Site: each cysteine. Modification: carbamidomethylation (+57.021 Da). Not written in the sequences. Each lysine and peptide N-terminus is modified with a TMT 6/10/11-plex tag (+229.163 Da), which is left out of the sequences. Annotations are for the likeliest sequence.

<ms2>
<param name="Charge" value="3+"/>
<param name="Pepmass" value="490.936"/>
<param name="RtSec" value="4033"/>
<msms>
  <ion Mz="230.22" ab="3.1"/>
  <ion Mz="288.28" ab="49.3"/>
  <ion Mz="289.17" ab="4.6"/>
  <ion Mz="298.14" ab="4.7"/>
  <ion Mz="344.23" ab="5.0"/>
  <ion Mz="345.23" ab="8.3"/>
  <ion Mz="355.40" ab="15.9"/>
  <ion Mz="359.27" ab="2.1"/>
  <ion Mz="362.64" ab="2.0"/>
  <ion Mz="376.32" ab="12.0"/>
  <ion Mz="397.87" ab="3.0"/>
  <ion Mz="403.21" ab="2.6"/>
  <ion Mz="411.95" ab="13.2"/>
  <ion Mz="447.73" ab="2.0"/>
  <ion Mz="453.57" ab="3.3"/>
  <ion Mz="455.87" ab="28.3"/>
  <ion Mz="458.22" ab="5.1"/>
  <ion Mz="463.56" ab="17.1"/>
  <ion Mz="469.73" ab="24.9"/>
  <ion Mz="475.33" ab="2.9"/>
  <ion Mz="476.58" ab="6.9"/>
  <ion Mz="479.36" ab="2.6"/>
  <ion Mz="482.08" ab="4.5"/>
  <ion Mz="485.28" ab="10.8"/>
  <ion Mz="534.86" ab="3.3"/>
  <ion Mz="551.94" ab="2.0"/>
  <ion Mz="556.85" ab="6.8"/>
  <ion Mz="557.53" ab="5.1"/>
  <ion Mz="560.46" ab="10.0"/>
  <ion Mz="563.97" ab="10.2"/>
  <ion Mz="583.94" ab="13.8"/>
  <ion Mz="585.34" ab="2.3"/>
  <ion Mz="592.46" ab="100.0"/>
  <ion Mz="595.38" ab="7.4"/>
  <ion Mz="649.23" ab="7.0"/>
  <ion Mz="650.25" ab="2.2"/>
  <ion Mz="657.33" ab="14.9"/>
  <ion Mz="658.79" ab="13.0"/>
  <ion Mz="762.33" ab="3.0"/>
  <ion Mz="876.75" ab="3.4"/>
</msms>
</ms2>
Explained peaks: y2 288.28, y3 403.21, y6 762.33, y9^2+ 563.97, y9^3+ 376.32, b1 345.23, b2 458.22, b3 595.38, b4^2+ 355.40, b5^2+ 411.95, b7^2+ 534.86, b8^2+ 592.46
Peptide: DLHNLM[+15.9949]VDLR
Certainty: secure, 99%
Theoretical neutral mass: 1469.7863 Da | Cleavages seen: 7 of 9 | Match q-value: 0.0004 | Species: Homo sapiens

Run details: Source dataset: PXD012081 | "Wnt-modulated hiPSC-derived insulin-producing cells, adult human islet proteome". Material from Homo sapiens was analysed. The sample: run type: fraction series; material: hiPSC-derived pancreatic endocrine cells and adult pancreatic islets (mixed in TMT pool); extract: basic pH reversed-phase peptide fraction. The peptides come from proteins digested with trypsin. Recorded with CID fragmentation (instrument: Orbitrap Fusion). The fragment scans are low resolution (about ±0.5 m/z).